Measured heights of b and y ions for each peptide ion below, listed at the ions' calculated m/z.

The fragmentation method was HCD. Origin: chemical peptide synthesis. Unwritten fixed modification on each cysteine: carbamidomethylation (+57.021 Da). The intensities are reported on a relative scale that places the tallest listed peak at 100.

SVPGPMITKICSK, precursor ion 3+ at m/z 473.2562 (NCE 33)
147.113,27.5 y1
187.108,34.9 b2
234.145,10.4 y2
318.181,2.2 y5^2
368.705,5.2 y6^2
394.175,24.5 y3
425.247,4.3 y7^2
438.235,1.4 b5
490.767,6.8 y8^2
507.260,29.9 y4
539.293,70.9 y9^2
567.804,86.9 y10^2
616.331,100.0 y11^2
635.354,20.0 y5
665.865,1.4 y12^2
736.402,54.3 y6
849.486,33.4 y7
980.527,18.2 y8
1077.579,6.5 y9
1134.601,13.5 y10

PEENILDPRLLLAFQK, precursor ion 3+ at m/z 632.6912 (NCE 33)
147.113,7.1 y1
227.103,7.8 b2
275.171,3.2 y2
356.145,4.7 b3
422.240,3.1 y3
470.188,6.5 b4
493.277,2.8 y4
543.345,100.0 y9^2
583.272,3.0 b5
696.356,2.4 b6
702.398,2.4 b12^2
713.943,2.5 y12^2
737.917,3.0 b13^2
811.383,18.0 b7
835.485,4.8 y14^2
900.007,5.7 y15^2
1085.683,2.4 y9

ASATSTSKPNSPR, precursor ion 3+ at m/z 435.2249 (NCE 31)
159.076,29.4 b2
175.119,5.2 y1
443.741,11.8 y8^2
487.257,44.8 y9^2
537.781,47.8 y10^2
570.299,100.0 y5
573.299,29.2 y11^2
616.815,11.0 y12^2
698.394,7.8 y6
785.426,9.7 y7
973.506,8.3 y9

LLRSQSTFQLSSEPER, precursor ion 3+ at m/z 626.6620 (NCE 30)
175.119,9.1 y1
227.175,1.8 b2
393.727,1.4 b7^2
401.214,28.6 y3
467.261,4.6 b8^2
530.257,12.2 y4
531.291,15.0 b9^2
587.833,8.3 b10^2
598.367,7.9 b5
617.289,44.3 y5
685.399,5.9 b6
704.321,100.0 y6
786.447,31.3 b7
817.405,57.7 y7
826.405,2.4 y14^2
933.515,26.9 b8
945.464,22.9 y8
1061.574,32.1 b9
1092.532,2.1 y9